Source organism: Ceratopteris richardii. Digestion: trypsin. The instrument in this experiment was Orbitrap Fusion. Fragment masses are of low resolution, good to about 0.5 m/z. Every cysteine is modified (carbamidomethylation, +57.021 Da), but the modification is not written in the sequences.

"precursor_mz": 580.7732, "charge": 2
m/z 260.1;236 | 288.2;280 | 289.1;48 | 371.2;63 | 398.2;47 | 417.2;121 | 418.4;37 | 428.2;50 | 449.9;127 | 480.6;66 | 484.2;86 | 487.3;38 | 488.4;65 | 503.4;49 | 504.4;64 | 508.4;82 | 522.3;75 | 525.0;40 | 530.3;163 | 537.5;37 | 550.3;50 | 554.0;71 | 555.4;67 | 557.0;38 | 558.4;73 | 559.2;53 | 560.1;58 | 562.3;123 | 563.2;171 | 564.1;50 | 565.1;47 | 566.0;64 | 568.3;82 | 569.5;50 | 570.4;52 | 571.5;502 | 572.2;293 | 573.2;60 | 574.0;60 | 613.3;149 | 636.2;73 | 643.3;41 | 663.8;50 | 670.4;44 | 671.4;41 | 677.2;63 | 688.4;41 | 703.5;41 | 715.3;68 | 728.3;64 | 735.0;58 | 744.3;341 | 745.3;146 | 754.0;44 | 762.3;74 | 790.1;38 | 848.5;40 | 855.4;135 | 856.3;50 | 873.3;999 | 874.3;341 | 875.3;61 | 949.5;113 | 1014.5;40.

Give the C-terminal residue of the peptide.
Lysine, symbol K.

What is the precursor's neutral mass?
From (m/z − 1.00728) × 2 we get 1159.532 Da.

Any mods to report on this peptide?
No, nothing to report.

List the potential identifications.
TWEMELSHK 0.99

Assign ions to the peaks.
{"a2": 260.1, "b2": 288.2, "y3": 371.2, "b3": 417.2, "b3 iso1": 418.4, "y4": 484.2, "y8²⁺ or b4-H2O": 530.3, "p-H2O²⁺": 571.5, "y5": 613.3, "b5": 677.2, "y6": 744.3, "y6 iso1": 745.3, "a6": 762.3, "y7-H2O": 855.4, "y7": 873.3, "y7 iso1": 874.3, "b8": 1014.5}